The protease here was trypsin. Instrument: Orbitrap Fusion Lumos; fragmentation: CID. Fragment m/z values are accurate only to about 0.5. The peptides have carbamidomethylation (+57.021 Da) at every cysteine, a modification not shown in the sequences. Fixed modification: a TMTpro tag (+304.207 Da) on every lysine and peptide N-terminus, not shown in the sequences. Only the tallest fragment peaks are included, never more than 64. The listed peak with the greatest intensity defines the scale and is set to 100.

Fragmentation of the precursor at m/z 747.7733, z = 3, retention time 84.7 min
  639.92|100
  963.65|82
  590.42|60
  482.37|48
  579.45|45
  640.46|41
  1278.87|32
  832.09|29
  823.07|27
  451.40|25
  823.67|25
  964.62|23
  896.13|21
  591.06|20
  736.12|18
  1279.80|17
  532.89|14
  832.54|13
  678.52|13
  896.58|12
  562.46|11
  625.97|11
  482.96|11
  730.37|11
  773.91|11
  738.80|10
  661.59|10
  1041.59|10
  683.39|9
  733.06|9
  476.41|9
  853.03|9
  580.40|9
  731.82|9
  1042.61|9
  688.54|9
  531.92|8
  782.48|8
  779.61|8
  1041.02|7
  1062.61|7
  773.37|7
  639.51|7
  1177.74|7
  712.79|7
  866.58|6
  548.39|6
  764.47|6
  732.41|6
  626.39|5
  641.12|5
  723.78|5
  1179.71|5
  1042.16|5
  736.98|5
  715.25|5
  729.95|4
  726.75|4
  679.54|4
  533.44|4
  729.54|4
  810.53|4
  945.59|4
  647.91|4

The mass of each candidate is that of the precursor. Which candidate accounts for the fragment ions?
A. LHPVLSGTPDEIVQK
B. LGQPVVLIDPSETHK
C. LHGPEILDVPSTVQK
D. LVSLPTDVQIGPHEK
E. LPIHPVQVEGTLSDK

C; LHGPEILDVPSTVQK.

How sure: 0.99
Explained peaks: y1 at 451.40; y2 at 579.45; y3 at 678.52; y4 at 779.61; y5 at 866.58; y6 at 963.65; y6++ at 482.37; y7 at 1062.61; y7++ at 531.92; y8 at 1177.74; b6++ at 476.41; b7++ at 532.89; b8 at 1179.71; b8++ at 590.42; b9 at 1278.87; b9++ at 639.92; b10++ at 688.54; b12++ at 782.48; b13++ at 832.09; b14++ at 896.13; y2-NH3 at 562.46; y6-H2O at 945.59; b13-H2O++ at 823.07; a5 at 810.53; y2 iso1 at 580.40; y6 iso1 at 964.62; b9 iso1 at 1279.80